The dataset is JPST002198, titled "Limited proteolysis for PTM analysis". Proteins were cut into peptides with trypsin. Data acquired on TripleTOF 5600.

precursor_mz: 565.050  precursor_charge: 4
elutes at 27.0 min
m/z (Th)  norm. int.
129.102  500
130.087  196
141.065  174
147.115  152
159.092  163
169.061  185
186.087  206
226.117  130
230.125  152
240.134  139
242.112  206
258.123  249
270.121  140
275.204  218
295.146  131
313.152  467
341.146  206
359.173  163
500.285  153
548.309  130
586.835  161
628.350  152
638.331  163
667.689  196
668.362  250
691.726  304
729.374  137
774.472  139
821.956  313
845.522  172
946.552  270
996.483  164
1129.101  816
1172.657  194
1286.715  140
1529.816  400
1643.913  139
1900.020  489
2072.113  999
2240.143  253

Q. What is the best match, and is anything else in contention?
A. {"ANATAWLKDNPETAKEIEKK": "high"}

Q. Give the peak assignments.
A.
- y18, 2072.11
- prec^2+, 1129.10
- y1-18, 129.10
- y16, 1900.02
- y13, 1529.82
- y14^2+, 821.96
- y8, 946.55
- int AW, 258.12
- y2, 275.20
- b2, 186.09
- b4-17, 341.15
- y1-17, 130.09
- y17^3+, 667.69
- y10, 1172.66
- b2-17, 169.06
- y7, 845.52
- Imm-W, 159.09
- int TAW, 359.17
- y10^2+, 586.84
- y1, 147.12
- y11, 1286.72
- y6, 774.47
- y19^3+, 729.37
- y14^3+, 548.31

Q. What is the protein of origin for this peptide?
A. Protein RecA (recA, P0A7G8, Escherichia coli), residues 304 to 323.

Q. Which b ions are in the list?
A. b2.

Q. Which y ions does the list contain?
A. y1, y2, y6, y7, y8, y10, y11, y13, y14, y16, y17, y18 and y19.

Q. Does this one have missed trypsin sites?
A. 3 (after K8, K15 and K19).